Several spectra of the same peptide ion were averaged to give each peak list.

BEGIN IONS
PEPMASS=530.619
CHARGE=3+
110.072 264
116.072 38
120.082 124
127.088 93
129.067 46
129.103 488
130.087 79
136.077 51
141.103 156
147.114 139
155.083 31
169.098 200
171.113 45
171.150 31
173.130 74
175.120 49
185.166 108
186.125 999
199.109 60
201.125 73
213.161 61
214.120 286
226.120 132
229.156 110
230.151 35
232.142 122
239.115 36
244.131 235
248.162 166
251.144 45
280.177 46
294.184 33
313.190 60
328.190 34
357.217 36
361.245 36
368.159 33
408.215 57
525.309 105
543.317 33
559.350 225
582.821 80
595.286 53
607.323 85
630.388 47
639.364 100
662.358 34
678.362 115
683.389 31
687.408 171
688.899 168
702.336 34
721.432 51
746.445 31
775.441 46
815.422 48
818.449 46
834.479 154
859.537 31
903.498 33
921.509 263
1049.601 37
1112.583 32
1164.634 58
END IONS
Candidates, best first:
  GAEKIYLHAFLDGR (0.99)
Modifications: none | Calculated monoisotopic mass: 1588.8362 Da | Bonds covered: 7 of 13 | Protein: 2,3-bisphosphoglycerate-independent phosphoglycerate mutase (gpmI, P37689)
Ions assigned:
imm H	110.072
imm F	120.082
y2	232.142
y6	678.362
y5	607.323
y7++	408.215
imm Y	136.077
y1	175.120
y7	815.422
b7	775.441
b2	129.067
b6	662.358

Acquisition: The sample material stems from Escherichia coli. Fragmentation technique: HCD.